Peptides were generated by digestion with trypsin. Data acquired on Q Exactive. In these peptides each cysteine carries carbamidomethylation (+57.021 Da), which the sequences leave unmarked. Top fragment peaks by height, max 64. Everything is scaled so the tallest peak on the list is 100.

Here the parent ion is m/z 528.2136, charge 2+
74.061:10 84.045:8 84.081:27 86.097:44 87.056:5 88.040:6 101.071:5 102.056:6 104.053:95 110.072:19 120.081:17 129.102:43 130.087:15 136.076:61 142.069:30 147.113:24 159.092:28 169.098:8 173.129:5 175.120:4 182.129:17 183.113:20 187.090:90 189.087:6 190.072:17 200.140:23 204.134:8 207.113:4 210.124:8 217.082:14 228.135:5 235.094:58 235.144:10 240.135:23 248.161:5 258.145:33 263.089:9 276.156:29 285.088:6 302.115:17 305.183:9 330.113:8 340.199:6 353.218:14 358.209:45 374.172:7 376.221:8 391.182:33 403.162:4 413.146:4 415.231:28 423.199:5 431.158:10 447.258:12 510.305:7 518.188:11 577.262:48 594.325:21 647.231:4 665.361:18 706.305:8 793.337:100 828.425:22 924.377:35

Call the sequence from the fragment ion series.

Neutral precursor mass: 1054.413 Da, from m/z 528.2136 at charge 2+.

y ladder as read from the C-terminus, with water plus a proton (19.018) as the base:
y1 147.113: +128.095 = K
y2 276.156: +129.043 = E
y3 391.182: +115.026 = D
y4 577.262: +186.080 = W
y5 706.305: +129.043 = E
y6 793.337: +87.032 = S
y7 924.377: +131.040 = M
Last y ion to MH+: 131.04 = M

matched_peptide = MMSEWDEK; calculated_mass = 1054.410 Da.

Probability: 0.99
Peak identities:
84.05 imm E-H2O
84.08 imm K-NH3
88.04 imm D
102.06 imm E
104.05 imm M
129.10 y1-H2O
130.09 y1-NH3
147.11 y1
159.09 imm W
235.09 a2
258.15 y2-H2O
263.09 b2
276.16 y2
391.18 y3
403.16 internal-SEW
413.15 internal-EWD-H2O
431.16 internal-EWD
518.19 internal-SEWD
577.26 y4
647.23 b5-H2O
706.31 y5
793.34 y6
924.38 y7